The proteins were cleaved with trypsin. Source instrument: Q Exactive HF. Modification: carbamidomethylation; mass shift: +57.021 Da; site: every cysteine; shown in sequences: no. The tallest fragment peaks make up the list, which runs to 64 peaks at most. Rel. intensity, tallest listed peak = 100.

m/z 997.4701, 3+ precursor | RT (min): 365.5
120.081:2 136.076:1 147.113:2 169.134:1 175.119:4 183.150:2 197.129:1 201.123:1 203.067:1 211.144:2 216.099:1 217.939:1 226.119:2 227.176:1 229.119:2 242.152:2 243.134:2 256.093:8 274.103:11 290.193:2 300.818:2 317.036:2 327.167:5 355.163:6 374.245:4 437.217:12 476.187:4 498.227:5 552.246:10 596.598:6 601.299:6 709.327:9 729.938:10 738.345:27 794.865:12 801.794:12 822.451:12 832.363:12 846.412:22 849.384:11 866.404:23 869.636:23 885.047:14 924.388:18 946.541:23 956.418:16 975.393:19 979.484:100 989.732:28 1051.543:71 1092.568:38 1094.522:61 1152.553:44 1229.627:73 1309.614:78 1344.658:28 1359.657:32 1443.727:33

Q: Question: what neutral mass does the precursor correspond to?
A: Neutral mass: 2989.388 Da; formula: (m/z − 1.00728) × 3.

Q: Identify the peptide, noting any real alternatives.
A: GDTVSDLDSSQIEAEVDHILQSVDFDR (99%)

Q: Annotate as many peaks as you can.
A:
979.484	y8+
1309.614	y23++
1229.627	y10+
1094.522	y19++
1092.568	y9+
1443.727	y12+
1344.658	y11+
738.345	y6+
866.404	y7+
437.217	y3+
849.384	y7-NH3+
274.103	b3+
552.246	y4+
256.093	b3-H2O+
355.163	b4-H2O+
175.119	y1+
229.119	DL internal
120.081	Imm-F
243.134	IE internal
242.152	QI internal
216.099	SQ internal
203.067	SD internal
227.176	IL internal
201.123	TV internal

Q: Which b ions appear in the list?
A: b3.

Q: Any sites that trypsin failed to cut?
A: Missed sites: 0.